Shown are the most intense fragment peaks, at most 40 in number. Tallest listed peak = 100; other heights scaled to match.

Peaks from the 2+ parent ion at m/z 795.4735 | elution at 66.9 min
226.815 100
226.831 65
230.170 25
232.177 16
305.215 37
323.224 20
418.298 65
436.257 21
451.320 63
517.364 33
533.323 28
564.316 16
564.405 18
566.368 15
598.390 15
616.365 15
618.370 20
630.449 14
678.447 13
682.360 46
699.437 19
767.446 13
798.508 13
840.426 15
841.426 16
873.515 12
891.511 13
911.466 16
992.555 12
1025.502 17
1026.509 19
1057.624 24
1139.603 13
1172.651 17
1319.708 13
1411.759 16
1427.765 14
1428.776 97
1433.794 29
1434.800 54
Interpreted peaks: 451.320 y1 +K(tmtpro), 598.390 y2 +F, 699.437 y3 +T, 798.508 y4 +V, 1057.624 y7 +GTT, 1172.651 y8 +N(deam), 418.298 b1 +(tmtpro)-I, 533.323 b2 +N(deam), 891.511 b6, 992.555 b7 +T, 305.215 tag ion
Shortlist:
- (tmtpro)-IN(deam)GTTVTFK(tmtpro) (prob. 0.99)
Monoisotopic mass: 1588.9322 Da; Explained intensity: 28%; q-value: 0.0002; Protein match: Large ribosomal subunit protein bL9 (rplI, Q6MRP1); Residues: 72-80; Species: Bdellovibrio bacteriovorus; Order not fixed by the main ion series: G3-T5

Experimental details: Peptides were generated by digestion with trypsin. Instrument for these spectra: Orbitrap Fusion Lumos.